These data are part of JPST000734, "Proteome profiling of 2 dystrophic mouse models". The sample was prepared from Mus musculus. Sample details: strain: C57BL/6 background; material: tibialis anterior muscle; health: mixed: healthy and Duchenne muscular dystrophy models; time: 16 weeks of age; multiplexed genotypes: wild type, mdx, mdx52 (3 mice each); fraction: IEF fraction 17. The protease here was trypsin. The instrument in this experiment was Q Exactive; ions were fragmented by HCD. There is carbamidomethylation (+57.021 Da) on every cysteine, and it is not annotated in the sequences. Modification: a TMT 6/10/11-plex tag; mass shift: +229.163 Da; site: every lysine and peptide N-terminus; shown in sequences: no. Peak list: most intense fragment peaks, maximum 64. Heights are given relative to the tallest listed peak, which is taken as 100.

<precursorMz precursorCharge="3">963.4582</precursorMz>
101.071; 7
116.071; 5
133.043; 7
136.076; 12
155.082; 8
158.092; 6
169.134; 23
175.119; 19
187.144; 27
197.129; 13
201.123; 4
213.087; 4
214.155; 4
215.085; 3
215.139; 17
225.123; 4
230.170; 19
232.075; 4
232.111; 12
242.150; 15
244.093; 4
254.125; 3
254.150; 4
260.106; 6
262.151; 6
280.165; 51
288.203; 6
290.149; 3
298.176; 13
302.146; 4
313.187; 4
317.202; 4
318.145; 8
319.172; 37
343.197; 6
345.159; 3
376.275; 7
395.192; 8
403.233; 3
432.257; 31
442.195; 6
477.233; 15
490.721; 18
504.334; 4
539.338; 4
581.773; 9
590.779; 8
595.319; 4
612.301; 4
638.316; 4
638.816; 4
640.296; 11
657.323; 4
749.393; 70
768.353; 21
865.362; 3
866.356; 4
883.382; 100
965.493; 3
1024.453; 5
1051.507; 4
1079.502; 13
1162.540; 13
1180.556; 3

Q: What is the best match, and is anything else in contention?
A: SCYQDPVTLQLACVCDPGYIGSR, very strong

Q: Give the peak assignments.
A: imm Q = 101.071, imm C(cam) = 133.043, imm Y = 136.076, internal-PG = 155.082, y1-NH3+ = 158.092, internal-PV-CO = 169.134, y1+ = 175.119, internal-TL-CO = 187.144, internal-PV = 197.129, internal-VT = 201.123, internal-DP = 213.087, internal-LQ-CO = 214.155, internal-TL = 215.139, intact tag = 230.170, internal-AC = 232.075, internal-CV-CO = 232.111, internal-LQ = 242.150, internal-QD = 244.093, internal-CV = 260.106, y2+ = 262.151, internal-PVT-H2O = 280.165, internal-PVT = 298.176, y3-NH3+ = 302.146, internal-QLA = 313.187, b1+ = 317.202, internal-PGY = 318.145, y3+ = 319.172, internal-TLQ = 343.197, internal-LAC = 345.159, y4+ = 432.257, b2+ = 477.233, y5+ = 595.319, a3+ = 612.301, b3+ = 640.296, y7+ = 749.393, b4+ = 768.353, b5-NH3+ = 866.356, b5+ = 883.382, y9+ = 1024.453, a7+ = 1051.507, b7+ = 1079.502, b8-H2O+ = 1162.540, b8+ = 1180.556

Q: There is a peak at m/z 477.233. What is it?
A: m/z 477.233 corresponds to b2+, i.e. the first 2 residues (SC), charge 1+.